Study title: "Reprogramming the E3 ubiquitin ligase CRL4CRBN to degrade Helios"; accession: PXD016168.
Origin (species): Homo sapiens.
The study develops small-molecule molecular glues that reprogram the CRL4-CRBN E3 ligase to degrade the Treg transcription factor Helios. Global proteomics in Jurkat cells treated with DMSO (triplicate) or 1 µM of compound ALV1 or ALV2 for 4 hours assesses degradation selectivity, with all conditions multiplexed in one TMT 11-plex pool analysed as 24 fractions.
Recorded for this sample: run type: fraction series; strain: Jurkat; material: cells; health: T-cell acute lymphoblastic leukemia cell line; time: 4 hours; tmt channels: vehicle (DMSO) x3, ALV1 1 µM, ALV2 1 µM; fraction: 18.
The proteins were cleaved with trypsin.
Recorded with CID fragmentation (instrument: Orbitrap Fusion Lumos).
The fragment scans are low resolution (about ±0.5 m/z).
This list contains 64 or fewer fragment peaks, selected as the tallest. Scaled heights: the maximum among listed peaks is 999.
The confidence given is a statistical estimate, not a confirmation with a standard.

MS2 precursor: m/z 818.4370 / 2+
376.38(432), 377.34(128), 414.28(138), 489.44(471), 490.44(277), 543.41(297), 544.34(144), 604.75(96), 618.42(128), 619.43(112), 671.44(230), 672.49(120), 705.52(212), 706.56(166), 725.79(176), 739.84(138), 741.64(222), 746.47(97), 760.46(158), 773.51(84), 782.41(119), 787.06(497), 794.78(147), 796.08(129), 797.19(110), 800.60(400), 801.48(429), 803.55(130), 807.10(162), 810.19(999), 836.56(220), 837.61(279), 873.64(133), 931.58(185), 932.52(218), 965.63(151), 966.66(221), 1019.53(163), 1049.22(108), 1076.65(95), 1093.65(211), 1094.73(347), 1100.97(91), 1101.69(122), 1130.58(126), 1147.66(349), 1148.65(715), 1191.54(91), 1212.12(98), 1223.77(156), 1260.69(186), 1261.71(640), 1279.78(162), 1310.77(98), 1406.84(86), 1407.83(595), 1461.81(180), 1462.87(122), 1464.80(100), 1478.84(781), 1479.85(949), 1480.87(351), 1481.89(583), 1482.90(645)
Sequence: (tmt)-PSEQEMSEIK(tmt) (firm)
Mods: a TMT 6/10/11-plex tag on the N-terminus and a TMT 6/10/11-plex tag on K10; Error: +0.2 ppm; Share of listed intensity explained: 26%; Backbone bonds with an ion: 8 of 9; Protein: Brefeldin A-inhibited guanine nucleotide-exchange protein 1 (ARFGEF1, Q9Y6D6); Position in protein: 645-654; Species: Homo sapiens; Order not shown by the fragments: P1-S2
Peak assignments:
376.38 → y1+
377.34 → y1+ M+1
414.28 → b2+
489.44 → y2+
543.41 → b3+
544.34 → b3+ M+1
618.42 → y3+
671.44 → b4+
672.49 → b4+ M+1
705.52 → y4+
782.41 → b5-H2O+
800.60 → b5+
836.56 → y5+
931.58 → b6+
965.63 → y6+
1076.65 → y7-NH3+
1093.65 → y7+
1130.58 → b8-NH3+
1147.66 → b8+
1260.69 → b9+